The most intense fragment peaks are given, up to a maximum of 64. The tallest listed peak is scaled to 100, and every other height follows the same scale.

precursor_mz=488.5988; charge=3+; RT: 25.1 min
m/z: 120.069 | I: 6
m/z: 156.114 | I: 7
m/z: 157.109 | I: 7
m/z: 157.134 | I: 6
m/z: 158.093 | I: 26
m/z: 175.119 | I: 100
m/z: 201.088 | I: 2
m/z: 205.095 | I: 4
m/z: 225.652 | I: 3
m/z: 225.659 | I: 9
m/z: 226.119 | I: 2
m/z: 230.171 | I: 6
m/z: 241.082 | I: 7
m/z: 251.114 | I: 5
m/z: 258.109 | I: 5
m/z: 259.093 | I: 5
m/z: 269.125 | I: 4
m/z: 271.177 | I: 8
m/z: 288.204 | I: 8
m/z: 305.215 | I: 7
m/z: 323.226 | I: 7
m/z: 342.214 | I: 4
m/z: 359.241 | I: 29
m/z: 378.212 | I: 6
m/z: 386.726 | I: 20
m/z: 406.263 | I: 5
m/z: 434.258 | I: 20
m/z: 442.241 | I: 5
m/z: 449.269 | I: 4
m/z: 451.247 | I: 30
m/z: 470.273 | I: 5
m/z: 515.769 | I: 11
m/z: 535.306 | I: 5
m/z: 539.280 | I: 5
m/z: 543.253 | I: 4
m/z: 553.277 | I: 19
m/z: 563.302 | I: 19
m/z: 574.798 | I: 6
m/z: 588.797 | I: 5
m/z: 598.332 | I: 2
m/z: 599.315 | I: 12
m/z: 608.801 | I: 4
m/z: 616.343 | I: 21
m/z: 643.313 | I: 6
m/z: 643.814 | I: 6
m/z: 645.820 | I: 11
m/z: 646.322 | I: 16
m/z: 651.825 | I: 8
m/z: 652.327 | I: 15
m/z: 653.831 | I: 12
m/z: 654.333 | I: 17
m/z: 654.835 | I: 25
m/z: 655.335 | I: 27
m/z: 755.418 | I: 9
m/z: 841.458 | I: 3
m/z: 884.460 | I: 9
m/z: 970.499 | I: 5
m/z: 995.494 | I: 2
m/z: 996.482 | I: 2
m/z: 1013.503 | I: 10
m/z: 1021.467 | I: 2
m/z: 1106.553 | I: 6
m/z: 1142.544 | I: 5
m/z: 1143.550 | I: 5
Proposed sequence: [TMTpro]-EEERQEALR
Confidence: 99%
PTMs: a TMTpro tag on the N-terminus; Formula: C54[13C]7H103N17[15N]2O22; Calculated mass: 1462.7701 Da; Bonds covered: 7 of 8; Measured neutral mass: 1462.775 Da; Order taken from the database: Q5-E6
Identified fragments:
157.109 → y1-H2O+
158.093 → y1-NH3+
175.119 → y1+
201.088 → int. EA
241.082 → int. EE-H2O
258.109 → int. QE
259.093 → int. EE
271.177 → y2-NH3+
288.204 → y2+
305.215 → cleaved tag
342.214 → y3-NH3+
359.241 → y3+
378.212 → y6-NH3++
386.726 → y6++
406.263 → a1+
434.258 → b1+
442.241 → y7-H2O++
451.247 → y7++
470.273 → y4-H2O+
515.769 → y8++
535.306 → a2+
543.253 → int. EERQ
553.277 → b6++
563.302 → b2+
588.797 → b7++
598.332 → y5-H2O+
599.315 → y5-NH3+
616.343 → y5+
755.418 → y6-NH3+
884.460 → y7-NH3+
1013.503 → y8-NH3+

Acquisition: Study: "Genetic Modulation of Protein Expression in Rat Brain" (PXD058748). Organism(s): Rattus norvegicus. Sample conditions: material: whole brain. Cleaved with trypsin. Measured on Orbitrap Fusion (HCD).